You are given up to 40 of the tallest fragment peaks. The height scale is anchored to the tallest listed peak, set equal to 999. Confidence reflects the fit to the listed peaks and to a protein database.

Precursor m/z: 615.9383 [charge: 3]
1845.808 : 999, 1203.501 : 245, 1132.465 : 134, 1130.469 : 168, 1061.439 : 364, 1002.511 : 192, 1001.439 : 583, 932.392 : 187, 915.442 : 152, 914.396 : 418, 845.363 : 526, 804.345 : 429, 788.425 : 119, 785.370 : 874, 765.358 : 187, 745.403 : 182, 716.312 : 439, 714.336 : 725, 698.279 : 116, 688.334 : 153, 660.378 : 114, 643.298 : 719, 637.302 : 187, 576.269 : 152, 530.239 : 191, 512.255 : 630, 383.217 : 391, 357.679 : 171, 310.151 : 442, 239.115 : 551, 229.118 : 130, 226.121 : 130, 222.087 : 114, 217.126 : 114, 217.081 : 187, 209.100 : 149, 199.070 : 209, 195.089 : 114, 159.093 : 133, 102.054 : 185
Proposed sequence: THAYGWESEAAMEHAR [99%]
Explained intensity: 80% | Bond coverage: 11 of 15 | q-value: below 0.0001 | Precursor neutral mass: 1844.793 Da | Order not shown by the fragments: T1-H2, Y4-G5, H14-R16
Ion assignments: 1845.808 -> precursor+ | 785.370 -> y7+ | 714.336 -> y6+ | 643.298 -> y5+ | 512.255 -> y4+ | 1001.439 -> y9+ | 239.115 -> b2+ | 845.363 -> b7+ | 310.151 -> b3+ | 716.312 -> b6+ | 804.345 -> y14++ | 914.396 -> b8-H2O+ | 383.217 -> y3+ | 1061.439 -> b9+ | 1203.501 -> b11+ | 199.070 -> int(ES-H2O) | 530.239 -> b5+ | 932.392 -> b8+ | 217.081 -> int(ES) | 102.054 -> imm(E) | 1130.469 -> y10+ | 1132.465 -> b10+ | 159.093 -> imm(W)

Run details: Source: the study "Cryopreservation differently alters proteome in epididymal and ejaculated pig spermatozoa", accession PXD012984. Source species: Sus scrofa domesticus. Experimental condition: material: spermatozoa. Proteins were digested with trypsin. The mass spectrometer used for acquisition was TripleTOF 5600.